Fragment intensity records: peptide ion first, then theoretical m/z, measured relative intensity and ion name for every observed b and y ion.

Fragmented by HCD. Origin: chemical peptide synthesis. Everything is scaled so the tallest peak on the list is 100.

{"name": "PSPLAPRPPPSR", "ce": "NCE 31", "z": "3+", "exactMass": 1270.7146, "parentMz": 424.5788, "x": [175.119,185.092,395.229,403.735,439.254,456.257,495.796,544.322,553.309,587.838,913.525], "int": [7,12,3,8,22,1,28,100,11,53,2], "ann": ["y1","b2","b4","y7²⁺","y8²⁺","y4","y9²⁺","y10²⁺","y5","y11²⁺","b9"]}

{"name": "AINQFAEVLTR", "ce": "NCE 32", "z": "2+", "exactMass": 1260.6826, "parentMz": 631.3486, "x": [175.119,185.128,276.167,299.171,389.251,427.230,488.319,574.298,617.362,688.399,835.467,963.526,1077.569], "int": [7,21,11,15,20,8,23,5,33,89,100,33,52], "ann": ["y1","b2","y2","b3","y3","b4","y4","b5","y5","y6","y7","y8","y9"]}

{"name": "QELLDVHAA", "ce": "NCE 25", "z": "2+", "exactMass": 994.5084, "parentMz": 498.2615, "x": [161.092,258.108,298.151,313.169,369.711,371.193,397.219,418.219,453.738,484.277,512.246,599.304,625.330,738.414,867.457], "int": [5,20,19,5,17,9,38,6,8,1,100,4,56,39,5], "ann": ["y2","b2","y3","y6²⁺","y7²⁺","b3","y4","b7²⁺","b8²⁺","b4","y5","b5","y6","y7","y8"]}